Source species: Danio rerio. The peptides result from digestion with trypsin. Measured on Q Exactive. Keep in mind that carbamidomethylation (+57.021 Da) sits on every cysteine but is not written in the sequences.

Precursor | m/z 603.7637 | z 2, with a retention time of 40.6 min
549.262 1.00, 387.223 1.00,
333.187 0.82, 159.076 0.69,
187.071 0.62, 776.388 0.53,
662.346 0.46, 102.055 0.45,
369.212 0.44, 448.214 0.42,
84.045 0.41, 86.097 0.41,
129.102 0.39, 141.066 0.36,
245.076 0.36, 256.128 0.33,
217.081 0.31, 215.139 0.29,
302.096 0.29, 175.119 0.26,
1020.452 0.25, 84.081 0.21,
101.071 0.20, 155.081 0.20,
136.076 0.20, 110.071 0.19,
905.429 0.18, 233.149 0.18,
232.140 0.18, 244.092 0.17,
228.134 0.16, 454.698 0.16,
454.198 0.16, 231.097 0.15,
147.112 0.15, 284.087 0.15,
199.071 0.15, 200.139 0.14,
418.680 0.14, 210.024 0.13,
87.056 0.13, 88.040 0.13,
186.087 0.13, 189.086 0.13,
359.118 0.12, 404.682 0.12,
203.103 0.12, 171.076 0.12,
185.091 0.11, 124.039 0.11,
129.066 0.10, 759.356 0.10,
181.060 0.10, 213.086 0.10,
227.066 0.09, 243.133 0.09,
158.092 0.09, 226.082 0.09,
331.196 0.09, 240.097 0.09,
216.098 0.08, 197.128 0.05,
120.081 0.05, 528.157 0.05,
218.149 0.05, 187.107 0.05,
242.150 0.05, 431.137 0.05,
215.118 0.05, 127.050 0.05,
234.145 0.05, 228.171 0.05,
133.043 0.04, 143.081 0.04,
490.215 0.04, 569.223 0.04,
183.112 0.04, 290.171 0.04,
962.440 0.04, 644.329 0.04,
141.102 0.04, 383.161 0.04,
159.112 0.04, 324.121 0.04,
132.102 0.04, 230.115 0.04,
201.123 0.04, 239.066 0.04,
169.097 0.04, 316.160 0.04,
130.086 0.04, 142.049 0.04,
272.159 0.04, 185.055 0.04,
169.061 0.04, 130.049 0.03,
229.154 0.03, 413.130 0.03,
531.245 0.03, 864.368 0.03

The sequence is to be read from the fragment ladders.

The precursor ion at m/z 603.7637 carries charge 2+, so its neutral mass is 1205.513 Da.

y ladder as read from the C-terminus, with water plus a proton (19.018) as the base:
y1 175.119: +156.101 = R
y2 232.140: +57.021 = G
y3 333.187: +101.047 = T
y4 448.214: +115.027 = D
y5 549.262: +101.048 = T
y6 662.346: +113.084 = L/I
y7 776.388: +114.042 = N
y8 905.429: +129.041 = E
y9 1020.452: +115.023 = D
Last y -> MH+ (whole peptide): 186.07 = possibly W, or A + D, or E + G

The b series is read from the N-terminus and starts from a proton (1.007):
b? 187.071: +186.064 = possibly W, or A + D, or E + G
b? 302.096: +115.025 = D
b? 431.137: +129.041 = E

These steps get as far as {186.064}DENLTDTGR, leaving the gaps open. I and L are not distinguished.

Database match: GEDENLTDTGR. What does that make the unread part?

The gap of 186.064 is GE, calculated 186.064.
Peptide mass: 1205.516 Da (calculated).

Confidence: 99%
Explained peaks: 175.119 -> y1 | 232.140 -> y2 | 333.187 -> y3 | 448.214 -> y4 | 549.262 -> y5 | 662.346 -> y6 | 776.388 -> y7 | 905.429 -> y8 | 1020.452 -> y9 | 187.071 -> b2 | 302.096 -> b3 | 431.137 -> b4 | 158.092 -> y1-NH3 | 316.160 -> y3-NH3 | 531.245 -> y5-H2O | 644.329 -> y6-H2O | 759.356 -> y7-NH3 | 169.061 -> b2-H2O | 284.087 -> b3-H2O | 413.130 -> b4-H2O | 528.157 -> b5-NH3 | 159.076 -> a2 | 359.118 -> internal DEN | 84.045 -> imm. E-H2O | 86.097 -> imm. L/I | 87.056 -> imm. N | 88.040 -> imm. D | 102.055 -> imm. E